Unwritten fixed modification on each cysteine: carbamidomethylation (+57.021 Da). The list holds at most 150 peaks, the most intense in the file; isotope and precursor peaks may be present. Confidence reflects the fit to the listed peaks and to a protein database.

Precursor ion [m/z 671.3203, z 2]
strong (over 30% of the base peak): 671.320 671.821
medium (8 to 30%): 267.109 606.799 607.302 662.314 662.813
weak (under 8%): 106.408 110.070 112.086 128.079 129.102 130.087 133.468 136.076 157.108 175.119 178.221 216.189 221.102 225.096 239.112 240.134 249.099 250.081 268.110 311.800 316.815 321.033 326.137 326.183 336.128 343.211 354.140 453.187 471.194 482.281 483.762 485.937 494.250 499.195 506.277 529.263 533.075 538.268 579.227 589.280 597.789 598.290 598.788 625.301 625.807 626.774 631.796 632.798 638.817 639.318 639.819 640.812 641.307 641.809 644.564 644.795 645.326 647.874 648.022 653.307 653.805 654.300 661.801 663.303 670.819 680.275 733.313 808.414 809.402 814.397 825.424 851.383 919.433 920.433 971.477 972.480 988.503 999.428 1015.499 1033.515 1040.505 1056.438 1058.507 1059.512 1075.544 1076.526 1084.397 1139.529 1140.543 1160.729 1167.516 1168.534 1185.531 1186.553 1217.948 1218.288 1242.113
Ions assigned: 175.119 = y1 | 343.211 = y3 | 825.424 = y6 | 988.503 = y7 | 1075.544 = y8 | 538.268 = y8++ | 606.799 = y9++ | 267.109 = b2 | 354.140 = b3 | 680.275 = b5 | 999.428 = b7 | 1167.516 = b9 | 157.108 = y1-H2O | 326.183 = y3-NH3 | 482.281 = y4-NH3 | 808.414 = y6-NH3 | 971.477 = y7-NH3 | 1058.507 = y8-NH3 | 529.263 = y8-H2O++ | 597.789 = y9-H2O++ | 598.290 = y9-NH3++ | 249.099 = b2-H2O | 336.128 = b3-H2O | 499.195 = b4-H2O | 239.112 = a2 | 1139.529 = a9 | 662.314 = parent-H2O++ | 671.320 = parent++ | 225.096 = internal-HS | 110.070 = imm. H | 112.086 = imm. R-NH3 | 136.076 = imm. Y | 268.110 = b2 13C | 598.788 = y9-NH3++ 13C | 607.302 = y9++ 13C | 662.813 = parent-H2O++ 13C | 671.821 = parent++ 13C | 972.480 = y7-NH3 13C | 1059.512 = y8-NH3 13C
Top hit: EHSYYYRPAR (0.99)
Mods: none | Calculated mass: 1340.6262 Da | Neutral mass: 1340.626 Da

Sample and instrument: Recorded for this sample: run type: standard. Fragmentation: HCD. Sample: chemically synthesised peptides.